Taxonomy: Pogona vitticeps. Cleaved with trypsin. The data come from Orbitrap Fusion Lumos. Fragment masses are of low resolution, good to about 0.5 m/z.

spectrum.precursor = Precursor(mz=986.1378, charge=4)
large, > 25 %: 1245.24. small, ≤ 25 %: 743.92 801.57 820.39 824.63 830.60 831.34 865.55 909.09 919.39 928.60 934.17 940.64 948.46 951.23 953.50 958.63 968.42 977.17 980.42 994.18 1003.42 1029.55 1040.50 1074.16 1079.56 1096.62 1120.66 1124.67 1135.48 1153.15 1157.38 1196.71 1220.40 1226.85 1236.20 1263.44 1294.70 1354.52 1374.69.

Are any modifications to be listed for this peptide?
Yes. To be listed: carbamidomethylation on C1, carbamidomethylation on C11, carbamidomethylation on C17, carbamidomethylation on C23 and carbamidomethylation on C29.

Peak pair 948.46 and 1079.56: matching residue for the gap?
They sit 131.10 apart, and that matches methionine (M) (residue mass 131.04).

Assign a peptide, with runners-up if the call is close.
C[+57.0215]TGSLWDQMDC[+57.0215]VPSGTC[+57.0215]AVSQDC[+57.0215]GNDFRC[+57.0215]EESGR
How sure: 99%

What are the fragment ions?
820.39	b7
830.60	y22 3+
909.09	y15 2+
948.46	b8
958.63	y16 2+
994.18	y17 2+
1040.50	y8
1074.16	y18 2+
1079.56	b9
1124.67	y19 2+
1153.15	y20 2+
1196.71	y21 2+
1236.20	y22-H2O 2+
1245.24	y22 2+
1294.70	y23 2+
1354.52	b11
1374.69	y24 2+

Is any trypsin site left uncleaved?
The chain stayed uncut after R28, which makes 1.

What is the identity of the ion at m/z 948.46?
m/z 948.46 is assigned as b8, that is, the first 8 residues (CTGSLWDQ), charge 1+.